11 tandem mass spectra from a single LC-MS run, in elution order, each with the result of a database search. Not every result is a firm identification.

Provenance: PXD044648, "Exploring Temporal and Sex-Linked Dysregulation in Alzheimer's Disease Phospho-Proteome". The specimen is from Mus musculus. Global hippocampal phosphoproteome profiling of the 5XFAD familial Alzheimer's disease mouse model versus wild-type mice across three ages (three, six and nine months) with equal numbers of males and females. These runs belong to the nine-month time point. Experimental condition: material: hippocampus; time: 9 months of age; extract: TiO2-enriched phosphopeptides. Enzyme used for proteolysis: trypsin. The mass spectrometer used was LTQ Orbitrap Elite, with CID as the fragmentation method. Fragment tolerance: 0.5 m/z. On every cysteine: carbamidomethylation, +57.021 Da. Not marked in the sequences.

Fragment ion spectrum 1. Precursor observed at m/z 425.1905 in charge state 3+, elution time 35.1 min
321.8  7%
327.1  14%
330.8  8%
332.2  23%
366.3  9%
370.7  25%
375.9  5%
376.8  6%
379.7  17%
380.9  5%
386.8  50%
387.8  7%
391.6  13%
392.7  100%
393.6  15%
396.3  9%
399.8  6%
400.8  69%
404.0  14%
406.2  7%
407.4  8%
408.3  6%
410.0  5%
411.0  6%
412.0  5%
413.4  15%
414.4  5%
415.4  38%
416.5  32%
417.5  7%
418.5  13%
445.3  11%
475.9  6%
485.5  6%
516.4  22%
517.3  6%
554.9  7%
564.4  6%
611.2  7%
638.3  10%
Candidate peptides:
#1 RGS[Phospho]ETM[Oxidation]AGAAVK | highly likely
#2 RGSET[Phospho]M[Oxidation]AGAAVK | less likely
The fragments leave the site open.
Modified residues: phosphorylation on S3 and oxidation on M6; Elemental formula: C47H85N16O21PS; Monoisotopic mass: 1272.5534 Da; Bonds covered: 3 of 11; Protein match: NAD(P)H-hydrate epimerase (Naxe, Q8K4Z3); Residues the ladder does not order: R1-T5, G8-K12
Annotated peaks under the best match: y5 at 445.3 | y6 +A at 516.4 | y7++ +M[Oxidation] at 332.2 | b5 at 611.2 | b6++ +M[Oxidation] at 379.7 | b7++ +A at 415.4 | b6-H3PO4++ at 330.8 | b6-H2O++ at 370.7 | b7-H3PO4++ at 366.3 | parent-H3PO4+++ at 392.7 | y6 isotope at 517.3

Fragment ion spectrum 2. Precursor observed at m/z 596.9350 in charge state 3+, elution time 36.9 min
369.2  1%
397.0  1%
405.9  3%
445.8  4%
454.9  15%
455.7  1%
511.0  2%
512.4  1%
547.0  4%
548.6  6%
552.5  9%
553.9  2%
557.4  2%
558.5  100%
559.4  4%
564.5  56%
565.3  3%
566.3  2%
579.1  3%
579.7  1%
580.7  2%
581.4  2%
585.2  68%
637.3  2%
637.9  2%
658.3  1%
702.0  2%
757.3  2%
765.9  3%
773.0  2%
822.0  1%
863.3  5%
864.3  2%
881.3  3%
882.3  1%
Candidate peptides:
#1 EEQELHDIHSTRS[Phospho]K | about even
#2 EEQELHDIHS[Phospho]TRSK | less likely
#3 EEQELHDIHST[Phospho]RSK | less likely
The fragments leave the site open.
Protein match: Neuronal membrane glycoprotein M6-a (Gpm6a, P35802)
Annotated peaks under the best match: y7++ at 454.9 | y12++ at 765.9 | b7 at 881.3 | y7-H3PO4++ at 405.9 | y7-H2O++ at 445.8 | b7-H2O at 863.3 | b9-H2O++ at 557.4 | parent-H3PO4+++ at 564.5 | b7-H2O isotope at 864.3 | b7 isotope at 882.3

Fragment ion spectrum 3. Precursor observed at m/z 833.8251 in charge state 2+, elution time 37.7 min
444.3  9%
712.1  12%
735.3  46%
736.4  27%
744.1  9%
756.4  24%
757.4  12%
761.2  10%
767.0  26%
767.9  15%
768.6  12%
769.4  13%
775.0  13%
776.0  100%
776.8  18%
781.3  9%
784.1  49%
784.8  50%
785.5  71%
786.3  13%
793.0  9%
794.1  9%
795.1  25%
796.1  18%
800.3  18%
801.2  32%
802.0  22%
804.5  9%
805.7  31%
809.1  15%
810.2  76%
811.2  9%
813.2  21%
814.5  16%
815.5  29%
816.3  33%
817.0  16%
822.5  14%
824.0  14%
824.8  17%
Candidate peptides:
#1 DEDHCSS[Phospho]PGGTPISK | more likely than not
#2 DEDHCS[Phospho]SPGGTPISK | less likely
The fragments leave the site open.
Annotated peaks under the best match: y4 at 444.3 | y8 at 756.4 | b6 at 744.1 | b7-H3PO4 at 813.2 | parent-H3PO4++ at 784.8 | parent-H2O++ at 824.8 | y8 isotope at 757.4

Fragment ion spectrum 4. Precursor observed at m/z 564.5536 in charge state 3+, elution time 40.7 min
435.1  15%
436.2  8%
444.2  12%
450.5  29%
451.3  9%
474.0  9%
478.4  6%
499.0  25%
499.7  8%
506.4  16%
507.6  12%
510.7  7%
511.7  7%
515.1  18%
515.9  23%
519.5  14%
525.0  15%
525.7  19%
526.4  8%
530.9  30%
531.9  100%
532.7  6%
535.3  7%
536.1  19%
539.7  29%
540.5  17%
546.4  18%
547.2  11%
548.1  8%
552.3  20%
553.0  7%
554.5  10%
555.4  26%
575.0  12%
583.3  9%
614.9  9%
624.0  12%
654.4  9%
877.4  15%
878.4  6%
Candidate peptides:
#1 THSDAS[Phospho]DDEAFTTSK | about even
#2 THS[Phospho]DASDDEAFTTSK | less likely
#3 T[Phospho]HSDASDDEAFTTSK | less likely
The fragments leave the site open.
Protein match: Rho GTPase-activating protein 5 (Arhgap5, P97393)
Annotated peaks under the best match: y5 at 583.3 | y6 +A at 654.4 | b10++ at 555.4 | b9-H2O++ at 510.7 | b10-H3PO4++ at 506.4 | parent-H3PO4+++ at 531.9

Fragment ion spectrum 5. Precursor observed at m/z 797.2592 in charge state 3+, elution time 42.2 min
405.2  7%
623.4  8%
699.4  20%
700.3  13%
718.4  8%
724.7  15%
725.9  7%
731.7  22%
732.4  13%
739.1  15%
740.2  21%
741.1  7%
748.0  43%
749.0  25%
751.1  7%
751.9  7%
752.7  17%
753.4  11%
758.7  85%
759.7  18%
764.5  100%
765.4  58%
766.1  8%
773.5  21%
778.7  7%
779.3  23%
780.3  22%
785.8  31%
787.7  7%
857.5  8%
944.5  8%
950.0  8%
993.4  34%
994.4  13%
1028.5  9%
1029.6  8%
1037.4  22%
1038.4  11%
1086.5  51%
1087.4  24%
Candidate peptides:
#1 AFGESS[Phospho]TESDEDEEEGCS[Phospho]HK | less likely
#2 AFGES[Phospho]STESDEDEEEGCS[Phospho]HK | less likely
#3 AFGESST[Phospho]ESDEDEEEGCS[Phospho]HK | less likely
#4 AFGESS[Phospho]TES[Phospho]DEDEEEGCSHK | less likely
The fragments leave the site open.
Annotated peaks under the best match: y12++ at 751.1 | y15++ +S[Phospho]TE at 950.0 | y16++ +S at 993.4 | y18++ +GE at 1086.5 | y18+++ at 724.7 | b4 at 405.2 | y6-H2O at 779.3 | y14-H2O++ at 857.5 | y16-H3PO4++ at 944.5 | y8-H2O or y18-H3PO4++ at 1037.4 | parent-H3PO4+++ at 764.5

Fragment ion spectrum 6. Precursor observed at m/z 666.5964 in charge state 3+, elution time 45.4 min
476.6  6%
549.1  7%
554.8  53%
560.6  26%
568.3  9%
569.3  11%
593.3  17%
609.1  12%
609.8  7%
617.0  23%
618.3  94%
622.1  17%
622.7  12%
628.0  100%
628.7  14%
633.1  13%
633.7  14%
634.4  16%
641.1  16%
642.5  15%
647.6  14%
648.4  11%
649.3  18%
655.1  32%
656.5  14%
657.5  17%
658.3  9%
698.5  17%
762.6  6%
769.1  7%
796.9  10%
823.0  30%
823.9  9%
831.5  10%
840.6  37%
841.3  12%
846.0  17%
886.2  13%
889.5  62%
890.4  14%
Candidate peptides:
#1 GYSS[Phospho]QDAEEQDREFEK | more likely than not
#2 GYS[Phospho]SQDAEEQDREFEK | less likely
The fragments leave the site open.
Protein match: 182 kDa tankyrase-1-binding protein (Tnks1bp1, P58871)
Annotated peaks under the best match: y7++ at 476.6 | y10++ +AEE at 641.1 | y11++ +D at 698.5 | y12++ +Q at 762.6 | y13++ +S[Phospho] at 846.0 | y14++ +S at 889.5 | y14-H3PO4++ at 840.6

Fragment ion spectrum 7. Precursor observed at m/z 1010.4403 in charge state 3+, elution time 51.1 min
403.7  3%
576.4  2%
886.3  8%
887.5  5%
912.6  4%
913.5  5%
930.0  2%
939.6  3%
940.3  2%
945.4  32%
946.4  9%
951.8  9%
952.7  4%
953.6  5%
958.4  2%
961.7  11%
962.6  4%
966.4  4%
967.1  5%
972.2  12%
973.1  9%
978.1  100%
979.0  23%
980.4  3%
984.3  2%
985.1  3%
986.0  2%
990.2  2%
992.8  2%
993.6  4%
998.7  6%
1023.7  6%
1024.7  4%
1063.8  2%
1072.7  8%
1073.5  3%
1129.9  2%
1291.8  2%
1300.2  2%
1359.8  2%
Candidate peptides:
#1 RRPPS[Phospho]PDPNTKVSEEAESQQWDTS[Phospho]K | about even
#2 RRPPS[Phospho]PDPNTKVSEEAESQQWDT[Phospho]SK | less likely
#3 RRPPS[Phospho]PDPNTKVS[Phospho]EEAESQQWDTSK | less likely
#4 RRPPS[Phospho]PDPNTKVSEEAES[Phospho]QQWDTSK | less likely
The fragments leave the site open.
Annotated peaks under the best match: y7 at 972.2 | y16++ at 967.1 | y18++ +PN at 1072.7 | b7 at 886.3 | y18-H3PO4++ at 1023.7 | b5-H3PO4 at 576.4 | b8-NH3 at 966.4 | b16-H2O++ at 912.6 | b18-H3PO4++ at 980.4 | y8-H3PO4 or b24+++ at 961.7 | parent-H3PO4+++ at 978.1 | y7 isotope at 973.1

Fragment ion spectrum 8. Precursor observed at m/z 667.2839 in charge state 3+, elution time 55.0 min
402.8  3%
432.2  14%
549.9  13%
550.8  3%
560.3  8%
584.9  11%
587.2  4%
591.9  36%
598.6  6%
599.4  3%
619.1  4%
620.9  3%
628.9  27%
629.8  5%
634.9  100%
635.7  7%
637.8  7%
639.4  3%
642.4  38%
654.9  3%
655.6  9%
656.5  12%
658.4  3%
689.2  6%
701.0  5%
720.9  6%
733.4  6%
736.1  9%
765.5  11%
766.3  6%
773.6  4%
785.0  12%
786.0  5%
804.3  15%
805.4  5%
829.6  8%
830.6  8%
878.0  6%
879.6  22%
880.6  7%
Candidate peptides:
#1 GSYLTHEAS[Phospho]GLDEQGEAR | about even
#2 GSYLT[Phospho]HEASGLDEQGEAR | less likely
#3 GS[Phospho]YLTHEASGLDEQGEAR | less likely
The fragments leave the site open.
Protein match: Cell adhesion molecule 4 (Cadm4, Q8R464)
Annotated peaks under the best match: y4 at 432.2 | y5 +Q at 560.3 | y6 +E at 689.2 | y7 +D at 804.3 | b12++ at 656.5 | b13++ +E at 720.9 | b14++ +Q at 785.0 | b16++ +GE at 878.0 | y16-H3PO4++ at 879.6 | b11-H3PO4++ at 549.9 | b14-H3PO4++ at 736.1 | parent-H3PO4+++ at 634.9 | y7 isotope at 805.4

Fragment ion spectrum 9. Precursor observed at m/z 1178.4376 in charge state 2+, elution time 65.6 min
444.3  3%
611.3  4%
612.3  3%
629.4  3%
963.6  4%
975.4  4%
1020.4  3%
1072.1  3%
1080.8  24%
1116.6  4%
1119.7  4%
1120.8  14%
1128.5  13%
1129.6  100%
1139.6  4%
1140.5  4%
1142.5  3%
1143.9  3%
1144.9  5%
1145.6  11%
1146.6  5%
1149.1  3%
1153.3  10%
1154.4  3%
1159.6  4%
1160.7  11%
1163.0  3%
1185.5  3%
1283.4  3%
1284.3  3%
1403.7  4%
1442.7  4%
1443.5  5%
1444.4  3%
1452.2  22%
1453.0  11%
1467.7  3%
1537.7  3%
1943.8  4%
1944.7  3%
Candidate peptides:
#1 YAGS[Phospho]GEEDALS[Phospho]EEDDLAEPAK | highly likely
Modified residues: phosphorylation on S4 and phosphorylation on S11; Elemental formula: C91H140N22O47P2; Monoisotopic mass: 2354.8716 Da; Bonds covered: 4 of 20; Protein match: Terminal uridylyltransferase 7 (Tut7, Q5BLK4); Residues the ladder does not order: Y1-D8, A9-L10, E12-A17, E18-K21
Annotated peaks: y4 at 444.3 | y10 at 1116.6 | y11 +S[Phospho] at 1283.4 | y13 +AL at 1467.7 | y6-NH3 at 611.3 | y11-H3PO4 at 1185.5 | b10-H3PO4 at 975.4 | b11-H3PO4 at 1142.5 | b18-H3PO4 at 1943.8 | parent-H3PO4++ at 1129.6 | y11 isotope at 1284.3 | b18-H3PO4 isotope at 1944.7

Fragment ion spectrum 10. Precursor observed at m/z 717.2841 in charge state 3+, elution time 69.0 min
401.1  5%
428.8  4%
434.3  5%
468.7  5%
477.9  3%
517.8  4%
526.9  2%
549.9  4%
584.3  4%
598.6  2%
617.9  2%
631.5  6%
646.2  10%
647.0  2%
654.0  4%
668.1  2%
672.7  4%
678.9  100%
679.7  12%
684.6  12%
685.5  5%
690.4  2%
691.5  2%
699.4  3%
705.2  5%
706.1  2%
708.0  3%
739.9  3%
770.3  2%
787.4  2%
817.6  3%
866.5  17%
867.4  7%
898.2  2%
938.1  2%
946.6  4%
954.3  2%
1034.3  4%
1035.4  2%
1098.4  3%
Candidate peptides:
#1 EECPRPM[Oxidation]SIS[Phospho]PPDFS[Phospho]PK | more likely than not
#2 EECPRPM[Oxidation]S[Phospho]ISPPDFS[Phospho]PK | less likely
The fragments leave the site open.
Protein match: Microtubule-associated protein 1B (Map1b, P14873)
Annotated peaks under the best match: y7++ at 434.3 | y8 +S[Phospho] at 1034.3 | y8++ at 517.8 | y14++ at 866.5 | y15++ +C at 946.6 | y8-H3PO4++ at 468.7 | y14-H3PO4++ at 817.6 | b12-H3PO4++ at 690.4 | parent-H3PO4+++ at 684.6 | y8 isotope at 1035.4

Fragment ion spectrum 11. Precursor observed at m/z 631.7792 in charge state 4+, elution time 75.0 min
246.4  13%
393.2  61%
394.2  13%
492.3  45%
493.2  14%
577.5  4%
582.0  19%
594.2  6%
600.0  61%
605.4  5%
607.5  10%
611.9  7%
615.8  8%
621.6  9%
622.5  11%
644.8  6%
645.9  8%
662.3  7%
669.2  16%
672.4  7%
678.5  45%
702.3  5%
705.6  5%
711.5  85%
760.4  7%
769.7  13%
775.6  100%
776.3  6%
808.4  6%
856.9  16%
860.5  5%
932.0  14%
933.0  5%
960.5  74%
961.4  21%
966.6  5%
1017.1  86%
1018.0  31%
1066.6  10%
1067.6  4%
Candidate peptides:
#1 S[Phospho]LPELDRDKSDS[Phospho]ETEGLVFAR | less likely
#2 S[Phospho]LPELDRDKSDSET[Phospho]EGLVFAR | less likely
#3 S[Phospho]LPELDRDKS[Phospho]DSETEGLVFAR | less likely
#4 SLPELDRDKS[Phospho]DS[Phospho]ETEGLVFAR | less likely
The fragments leave the site open.
Annotated peaks under the best match: y2 +AR at 246.4 | y3 +F at 393.2 | y4 +V at 492.3 | y5 +L at 605.4 | y6 +G at 662.3 | b11++ at 669.2 | b15++ at 932.0 | b15+++ at 621.6 | b16++ +G at 960.5 | b17++ +L at 1017.1 | b17+++ at 678.5 | b18++ +V at 1066.6 | b18+++ at 711.5 | b17-H3PO4+++ at 645.9 | parent-H3PO4++++ at 607.5 | y3 isotope at 394.2 | y4 isotope at 493.2